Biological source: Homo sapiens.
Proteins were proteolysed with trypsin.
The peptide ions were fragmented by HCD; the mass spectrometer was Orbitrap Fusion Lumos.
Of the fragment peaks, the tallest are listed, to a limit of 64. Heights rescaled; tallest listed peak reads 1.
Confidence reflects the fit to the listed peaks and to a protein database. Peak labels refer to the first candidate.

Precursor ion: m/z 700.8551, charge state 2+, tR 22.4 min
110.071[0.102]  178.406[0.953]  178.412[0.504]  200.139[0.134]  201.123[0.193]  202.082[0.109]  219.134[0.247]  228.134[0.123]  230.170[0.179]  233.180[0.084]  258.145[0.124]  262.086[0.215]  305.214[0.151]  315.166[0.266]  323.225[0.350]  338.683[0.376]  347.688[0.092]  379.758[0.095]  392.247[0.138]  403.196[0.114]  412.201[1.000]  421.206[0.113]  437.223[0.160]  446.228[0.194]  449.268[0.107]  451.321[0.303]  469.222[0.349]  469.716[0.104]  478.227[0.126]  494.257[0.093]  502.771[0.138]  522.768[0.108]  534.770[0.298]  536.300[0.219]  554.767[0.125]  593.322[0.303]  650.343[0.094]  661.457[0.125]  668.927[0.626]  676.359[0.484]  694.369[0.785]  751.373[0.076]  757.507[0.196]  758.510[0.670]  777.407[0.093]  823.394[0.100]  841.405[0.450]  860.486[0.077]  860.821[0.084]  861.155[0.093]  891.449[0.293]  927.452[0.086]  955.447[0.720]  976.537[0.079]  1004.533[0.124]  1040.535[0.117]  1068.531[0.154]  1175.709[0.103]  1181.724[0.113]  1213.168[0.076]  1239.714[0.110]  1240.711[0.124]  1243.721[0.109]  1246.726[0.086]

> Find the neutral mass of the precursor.
Result 1399.696 Da; calc: (m/z − 1.00728) × 2.

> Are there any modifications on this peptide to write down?
Yes. The peptide carries the following: a TMTpro tag on the N-terminus and oxidation on M6.

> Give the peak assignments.
219.134 = y2+ +SL, 392.247 = b1+ +[TMTpro]-S, 449.268 = b2+ +G, 536.300 = b3+ +S, 593.322 = b4+ +G, 694.369 = b5+ +T, 841.405 = b6+ +M[Oxidation], 955.447 = b7+ +N, 1068.531 = b8+ +L, 201.123 = y2-H2O+, 258.145 = y3-H2O+, 315.166 = y4-H2O+, 676.359 = b5-H2O+, 777.407 = b6-CH4SO+, 823.394 = b6-H2O+, 891.449 = b7-CH4SO+, 1004.533 = b8-CH4SO+, 927.452 = a7+, 1040.535 = a8+, 202.082 = int(GSG), 228.134 = int(LGG), 305.214 = intact tag

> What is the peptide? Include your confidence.
[TMTpro]-SGSGTM[Oxidation]NLGGSL - very strong, 99%

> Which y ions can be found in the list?
y2.

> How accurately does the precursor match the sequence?
Computed m/z 700.8542, giving +1.3 ppm error.

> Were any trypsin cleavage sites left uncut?
No site was missed.